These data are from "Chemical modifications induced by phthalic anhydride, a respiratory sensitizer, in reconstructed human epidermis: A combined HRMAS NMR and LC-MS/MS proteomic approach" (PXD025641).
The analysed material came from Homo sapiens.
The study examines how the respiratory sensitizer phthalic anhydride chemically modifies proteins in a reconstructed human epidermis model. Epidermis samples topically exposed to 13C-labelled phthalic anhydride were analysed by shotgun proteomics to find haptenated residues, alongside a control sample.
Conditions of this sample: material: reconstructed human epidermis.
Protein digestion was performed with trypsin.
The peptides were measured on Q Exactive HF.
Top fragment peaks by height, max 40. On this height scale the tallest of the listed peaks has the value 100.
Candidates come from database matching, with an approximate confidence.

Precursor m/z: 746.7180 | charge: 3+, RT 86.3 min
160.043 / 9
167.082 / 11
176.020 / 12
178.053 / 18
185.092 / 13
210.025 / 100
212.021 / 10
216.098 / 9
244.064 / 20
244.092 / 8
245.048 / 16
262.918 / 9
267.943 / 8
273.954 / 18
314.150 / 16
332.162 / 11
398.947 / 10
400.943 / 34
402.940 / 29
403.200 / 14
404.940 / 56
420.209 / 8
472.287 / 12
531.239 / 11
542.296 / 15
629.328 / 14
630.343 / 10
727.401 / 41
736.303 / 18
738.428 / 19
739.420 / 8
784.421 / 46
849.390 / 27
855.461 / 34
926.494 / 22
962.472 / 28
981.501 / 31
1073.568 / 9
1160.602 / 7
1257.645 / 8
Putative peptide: ENPVKGSP[Oxidation]GVPSFAAGPPISEGK
Conf.: very weak, 30%
Other candidates: anything else (moderate, 70%)
Labelled peaks: 420.209 y_4 | 630.343 y_6 | 727.401 y_7 | 784.421 y_8 | 855.461 y_9 | 926.494 y_10 | 1073.568 y_11 | 1160.602 y_12 | 1257.645 y_13 | 629.328 y_13^2 | 244.092 b_2 | 981.501 b_10 | 216.098 a_2 | 314.150 int(PSF-18) | 332.162 int(PSF) | 403.200 int(PSFA)